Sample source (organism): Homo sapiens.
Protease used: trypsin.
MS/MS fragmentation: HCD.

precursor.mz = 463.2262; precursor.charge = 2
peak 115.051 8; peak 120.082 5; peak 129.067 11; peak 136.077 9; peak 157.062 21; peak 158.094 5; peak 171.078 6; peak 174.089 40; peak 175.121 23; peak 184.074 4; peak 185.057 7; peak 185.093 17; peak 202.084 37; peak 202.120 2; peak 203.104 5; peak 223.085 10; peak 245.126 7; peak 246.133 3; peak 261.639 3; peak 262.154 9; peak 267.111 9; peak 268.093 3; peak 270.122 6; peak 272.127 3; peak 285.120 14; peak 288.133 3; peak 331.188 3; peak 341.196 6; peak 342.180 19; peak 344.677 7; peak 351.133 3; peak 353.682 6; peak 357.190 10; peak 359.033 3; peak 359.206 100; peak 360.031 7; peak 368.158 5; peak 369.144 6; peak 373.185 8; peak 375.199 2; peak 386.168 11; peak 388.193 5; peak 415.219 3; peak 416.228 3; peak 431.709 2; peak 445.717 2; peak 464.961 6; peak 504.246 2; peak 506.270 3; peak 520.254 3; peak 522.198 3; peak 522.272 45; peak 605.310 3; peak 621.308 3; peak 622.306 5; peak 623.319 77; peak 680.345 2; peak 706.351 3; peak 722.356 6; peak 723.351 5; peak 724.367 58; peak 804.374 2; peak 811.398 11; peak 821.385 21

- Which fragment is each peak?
  175.121 = y1 +R | 262.154 = y2 +S | 522.272 = y4 +IM(ox) | 261.639 = y4++ | 623.319 = y5 +T | 724.367 = y6 +T | 811.398 = y7 +S | 202.084 = b2 +NS | 158.094 = y1-NH3 | 245.126 = y2-NH3 | 605.310 = y5-H2O | 706.351 = y6-H2O | 353.682 = y6-H2O++ | 184.074 = b2-H2O | 185.057 = b2-NH3 | 285.120 = b3-H2O | 386.168 = b4-H2O | 174.089 = a2 | 185.093 = TT-H2O internal | 203.104 = TT internal

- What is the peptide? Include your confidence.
    NSTTIM(ox)SR (confidence 99%)

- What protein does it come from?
  PABIR family member 2 (PABIR2, Q7Z309), residues 49 to 56.

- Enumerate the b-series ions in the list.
  b2.